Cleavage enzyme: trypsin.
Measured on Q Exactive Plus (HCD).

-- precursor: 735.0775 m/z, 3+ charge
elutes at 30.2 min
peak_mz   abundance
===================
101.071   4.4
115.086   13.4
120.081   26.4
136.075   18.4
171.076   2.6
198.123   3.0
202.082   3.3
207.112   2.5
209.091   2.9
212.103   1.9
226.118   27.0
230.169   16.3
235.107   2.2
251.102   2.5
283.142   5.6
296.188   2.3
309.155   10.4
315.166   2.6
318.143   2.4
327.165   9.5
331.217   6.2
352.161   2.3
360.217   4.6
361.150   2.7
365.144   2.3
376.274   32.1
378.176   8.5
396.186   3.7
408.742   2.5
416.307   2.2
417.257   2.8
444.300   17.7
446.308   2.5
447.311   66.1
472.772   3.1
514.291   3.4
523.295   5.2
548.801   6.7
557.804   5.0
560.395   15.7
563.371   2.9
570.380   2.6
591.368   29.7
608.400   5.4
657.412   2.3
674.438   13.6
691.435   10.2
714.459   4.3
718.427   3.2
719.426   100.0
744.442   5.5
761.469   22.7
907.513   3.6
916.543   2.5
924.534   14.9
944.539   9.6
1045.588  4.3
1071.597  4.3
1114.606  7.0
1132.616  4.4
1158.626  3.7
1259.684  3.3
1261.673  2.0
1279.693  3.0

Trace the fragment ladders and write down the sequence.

The precursor at m/z 735.0775 with charge 3+ has a neutral mass of 2202.211 Da.

y series, reading in from the C-terminus, initial value water plus a proton (19.018):
y1 376.274: +357.256 = K(+229.16)
y2 447.311: +71.037 = A
y3 560.395: +113.084 = L/I
y4 674.438: +114.043 = N
y5 761.469: +87.031 = S
y6 924.534: +163.065 = Y
y7 1071.597: +147.063 = F
y8 1158.626: +87.029 = S
y9 1259.684: +101.058 = T
Beyond the last y ion, up to the whole peptide (MH+): 943.53 = a stretch of undetermined residues

b series, read from the N-terminus, starting from a proton (1.007):
b1 331.217: +330.210 = T with the terminal +229.16
b2 444.300: +113.083 = L/I
b3 591.368: +147.068 = F
b4 719.426: +128.058 = Q
b6 944.539: +225.113 = perhaps P + Q (order unknown)
b7 1045.588: +101.049 = T
b8 1132.616: +87.028 = S
b9 1279.693: +147.077 = F

Putting the steps together: (tmt)-TLFQ<225.113>TSFYSNLAK(tmt). This is not a full sequence. Any L could be I.

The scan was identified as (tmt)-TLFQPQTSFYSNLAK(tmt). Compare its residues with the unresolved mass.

PQ weighs 225.111, for the gap of 225.113.
The whole peptide comes to 2202.209 Da, against 2202.211 measured.

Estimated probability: 99%
Fragment matches: imm. Q at 101.071, imm. F at 120.081, imm. Y at 136.075, int QP-CO at 198.123, int SN at 202.082, int SF-CO at 207.112, int QP at 226.118, tag ion at 230.169, int SF at 235.107, int YS at 251.102, int PQT-H2O at 309.155, int SNL at 315.166, int PQT at 327.165, b1 at 331.217, int YSN at 365.144, y1 at 376.274, a2 at 416.307, b2 at 444.300, y2 at 447.311, y3 at 560.395, a3 at 563.371, b3 at 591.368, y4-NH3 at 657.412, y4 at 674.438, a4 at 691.435, b4 at 719.426, y5-NH3 at 744.442, y5 at 761.469, y6-NH3 at 907.513, a6 at 916.543, y6 at 924.534, b6 at 944.539, b7 at 1045.588, y7 at 1071.597, b8-H2O at 1114.606, b8 at 1132.616, y8 at 1158.626, y9 at 1259.684, b9-H2O at 1261.673, b9 at 1279.693